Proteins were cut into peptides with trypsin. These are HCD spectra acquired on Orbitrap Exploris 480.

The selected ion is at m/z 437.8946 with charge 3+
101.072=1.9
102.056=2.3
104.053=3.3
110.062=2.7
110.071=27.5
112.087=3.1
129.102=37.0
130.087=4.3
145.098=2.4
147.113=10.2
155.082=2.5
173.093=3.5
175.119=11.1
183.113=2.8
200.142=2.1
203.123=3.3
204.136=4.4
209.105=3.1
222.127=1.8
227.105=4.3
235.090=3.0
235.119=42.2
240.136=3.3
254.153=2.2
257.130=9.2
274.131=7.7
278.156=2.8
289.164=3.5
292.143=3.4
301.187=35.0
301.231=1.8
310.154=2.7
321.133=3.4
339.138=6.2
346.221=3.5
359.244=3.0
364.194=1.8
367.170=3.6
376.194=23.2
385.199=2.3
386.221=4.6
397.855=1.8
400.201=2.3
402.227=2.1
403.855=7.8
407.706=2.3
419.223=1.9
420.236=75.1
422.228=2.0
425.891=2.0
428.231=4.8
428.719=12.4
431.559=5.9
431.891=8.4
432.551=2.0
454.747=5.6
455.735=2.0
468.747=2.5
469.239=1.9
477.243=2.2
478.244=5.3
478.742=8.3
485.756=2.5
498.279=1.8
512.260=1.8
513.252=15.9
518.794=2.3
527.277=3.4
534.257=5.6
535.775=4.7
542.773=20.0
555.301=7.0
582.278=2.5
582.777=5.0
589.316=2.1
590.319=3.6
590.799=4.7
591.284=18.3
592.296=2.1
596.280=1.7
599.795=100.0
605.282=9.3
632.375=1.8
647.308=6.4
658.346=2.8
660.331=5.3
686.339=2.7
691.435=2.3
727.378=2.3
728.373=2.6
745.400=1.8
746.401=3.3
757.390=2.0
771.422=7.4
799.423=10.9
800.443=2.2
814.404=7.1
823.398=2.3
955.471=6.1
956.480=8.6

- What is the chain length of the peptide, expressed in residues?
  11 amino acid residues.

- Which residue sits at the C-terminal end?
  Residue: arginine (R).

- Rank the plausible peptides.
  INNRGPFHSNR [99%]

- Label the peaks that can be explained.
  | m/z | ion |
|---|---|
| 110.071 | immonium H |
| 112.087 | immonium R-NH3 |
| 175.119 | y1 |
| 200.142 | a2 |
| 257.130 | y4 2+ |
| 278.156 | b5 2+ |
| 289.164 | y2 |
| 376.194 | y3 |
| 400.201 | y10 3+ |
| 407.706 | y7 2+ |
| 431.891 | p-H2O 3+ |
| 468.747 | b8 2+ |
| 477.243 | y8-NH3 2+ |
| 485.756 | y8 2+ |
| 498.279 | b4 |
| 512.260 | b9 2+ |
| 513.252 | y4 |
| 534.257 | y9-NH3 2+ |
| 542.773 | y9 2+ |
| 555.301 | b5 |
| 590.799 | y10-H2O 2+ |
| 591.284 | y10-NH3 2+ |
| 599.795 | y10 2+ |
| 660.331 | y5 |
| 799.423 | b7 |
| 814.404 | y7 |